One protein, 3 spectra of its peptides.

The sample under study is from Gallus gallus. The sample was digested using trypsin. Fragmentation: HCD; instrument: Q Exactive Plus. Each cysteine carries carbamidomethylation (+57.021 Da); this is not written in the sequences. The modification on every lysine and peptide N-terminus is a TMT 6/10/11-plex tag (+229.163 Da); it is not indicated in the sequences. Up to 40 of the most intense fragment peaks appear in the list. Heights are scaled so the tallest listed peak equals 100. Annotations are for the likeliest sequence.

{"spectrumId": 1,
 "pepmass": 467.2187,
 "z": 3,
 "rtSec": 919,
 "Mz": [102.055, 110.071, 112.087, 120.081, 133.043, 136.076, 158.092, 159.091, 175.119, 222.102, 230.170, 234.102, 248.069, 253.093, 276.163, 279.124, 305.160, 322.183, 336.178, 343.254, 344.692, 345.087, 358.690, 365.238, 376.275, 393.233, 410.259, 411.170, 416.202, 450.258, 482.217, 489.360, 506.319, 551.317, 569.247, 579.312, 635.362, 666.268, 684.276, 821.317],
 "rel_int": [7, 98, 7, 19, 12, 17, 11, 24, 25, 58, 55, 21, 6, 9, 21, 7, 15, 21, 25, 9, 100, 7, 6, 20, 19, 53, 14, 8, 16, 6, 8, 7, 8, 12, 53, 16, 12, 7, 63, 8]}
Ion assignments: 175.12 -> y1 | 322.18 -> y2 | 482.22 -> y3 | 569.25 -> y4 | 684.28 -> y5 | 411.17 -> y6++ | 393.23 -> b1 | 579.31 -> b2 | 358.69 -> b3++ | 416.20 -> b4++ | 158.09 -> y1-NH3 | 305.16 -> y2-NH3 | 666.27 -> y5-H2O | 365.24 -> a1 | 551.32 -> a2 | 248.07 -> internal SC | 253.09 -> internal HD | 110.07 -> immonium H | 112.09 -> immonium R-NH3 | 120.08 -> immonium F | 133.04 -> immonium C(cam) | 136.08 -> immonium Y | 159.09 -> immonium W | 230.17 -> cleaved tag
Sequence: YWHDSCFR (confident, 99%)

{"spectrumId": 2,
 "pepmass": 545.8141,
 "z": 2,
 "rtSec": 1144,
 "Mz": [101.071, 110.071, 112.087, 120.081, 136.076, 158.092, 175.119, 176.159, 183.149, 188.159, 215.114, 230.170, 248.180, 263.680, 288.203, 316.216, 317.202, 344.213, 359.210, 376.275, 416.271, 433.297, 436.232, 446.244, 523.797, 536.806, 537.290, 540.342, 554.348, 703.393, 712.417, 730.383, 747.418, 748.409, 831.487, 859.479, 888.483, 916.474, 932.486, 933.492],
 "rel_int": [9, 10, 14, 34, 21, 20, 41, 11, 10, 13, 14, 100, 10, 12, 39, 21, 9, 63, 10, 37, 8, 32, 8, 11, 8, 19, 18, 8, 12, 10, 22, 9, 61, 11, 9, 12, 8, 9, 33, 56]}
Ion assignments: 175.12 -> y1 | 436.23 -> y4 | 747.42 -> y7 | 344.21 -> b1 | 554.35 -> b3 | 712.42 -> b5 | 859.48 -> b6 | 158.09 -> y1-NH3 | 215.11 -> y2-NH3 | 730.38 -> y7-NH3 | 316.22 -> a1 | 831.49 -> a6 | 536.81 -> p-H2O++ | 112.09 -> immonium R-NH3 | 120.08 -> immonium F | 230.17 -> cleaved tag
Sequence: NPITGFGR (confident, 99%)

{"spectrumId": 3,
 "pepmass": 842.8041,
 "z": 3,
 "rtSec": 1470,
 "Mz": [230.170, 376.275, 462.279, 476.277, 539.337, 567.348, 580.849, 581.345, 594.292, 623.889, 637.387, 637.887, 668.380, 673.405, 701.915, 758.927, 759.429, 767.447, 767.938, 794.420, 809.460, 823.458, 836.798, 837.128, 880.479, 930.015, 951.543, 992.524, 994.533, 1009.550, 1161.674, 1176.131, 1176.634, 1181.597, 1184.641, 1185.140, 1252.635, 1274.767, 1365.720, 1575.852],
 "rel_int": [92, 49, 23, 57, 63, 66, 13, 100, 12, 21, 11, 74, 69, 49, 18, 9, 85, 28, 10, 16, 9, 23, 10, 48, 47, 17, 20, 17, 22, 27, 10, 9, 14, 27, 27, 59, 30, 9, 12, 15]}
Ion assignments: 376.28 -> y1 | 539.34 -> y2 | 668.38 -> y3 | 767.45 -> y4 | 1009.55 -> y6 | 1181.60 -> y8 | 1252.64 -> y9 | 1365.72 -> y10 | 1575.85 -> y12 | 594.29 -> b3 | 951.54 -> b4 | 476.28 -> b4++ | 1161.67 -> b6 | 581.35 -> b6++ | 1274.77 -> b7 | 637.89 -> b7++ | 673.41 -> b8++ | 701.92 -> b9++ | 759.43 -> b10++ | 823.46 -> b11++ | 880.48 -> b12++ | 930.02 -> b13++ | 994.53 -> b14++ | 992.52 -> y6-NH3 | 836.80 -> p-H2O+++ | 837.13 -> p-NH3+++ | 230.17 -> cleaved tag
Sequence: GCFKPIIAGDQNVEYK (confident, 99%)

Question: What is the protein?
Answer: Four and a half LIM domains protein 1 (FHL1, A0A8V0YQA1).

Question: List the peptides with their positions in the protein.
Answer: YWHDSCFR (171-178), GCFKPIIAGDQNVEYK (215-230), NPITGFGR (338-345).

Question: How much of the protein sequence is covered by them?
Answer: Together they cover 32 out of 392 residues (8%).